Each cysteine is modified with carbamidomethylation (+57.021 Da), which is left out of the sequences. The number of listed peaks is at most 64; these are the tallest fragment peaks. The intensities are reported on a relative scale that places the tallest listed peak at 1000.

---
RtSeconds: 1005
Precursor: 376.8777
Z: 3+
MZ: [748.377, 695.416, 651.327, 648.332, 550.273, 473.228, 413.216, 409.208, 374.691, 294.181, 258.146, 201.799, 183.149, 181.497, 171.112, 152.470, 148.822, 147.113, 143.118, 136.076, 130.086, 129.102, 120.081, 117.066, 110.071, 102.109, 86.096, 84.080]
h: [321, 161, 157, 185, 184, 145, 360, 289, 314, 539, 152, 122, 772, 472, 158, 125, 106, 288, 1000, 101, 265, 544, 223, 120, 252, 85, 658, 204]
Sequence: GLPLPTHHEK
Chance of being right: 0.99
Molecular formula: C51H81N15O14 | Theoretical neutral mass: 1127.6087 Da | Matched intensity: 60% | Bond coverage: 6 of 9 | Neutral mass: 1127.611 Da
Annotated peaks:
a2 143.12
imm. L/I 86.10
y1-H2O 129.10
y3 413.22
y6 748.38
y6++ 374.69
y1 147.11
y1-NH3 130.09
imm. H 110.07
imm. K-NH3 84.08
y4 550.27
b2 171.11
y5 651.33
y2-H2O 258.15
int(PTHH) 473.23

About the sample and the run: Source species: Toxoplasma gondii ME49. Sample details: strain: ME49; extract: in-gel tryptic digest. The protein sample was treated with trypsin for digestion. Recorded on Orbitrap Eclipse.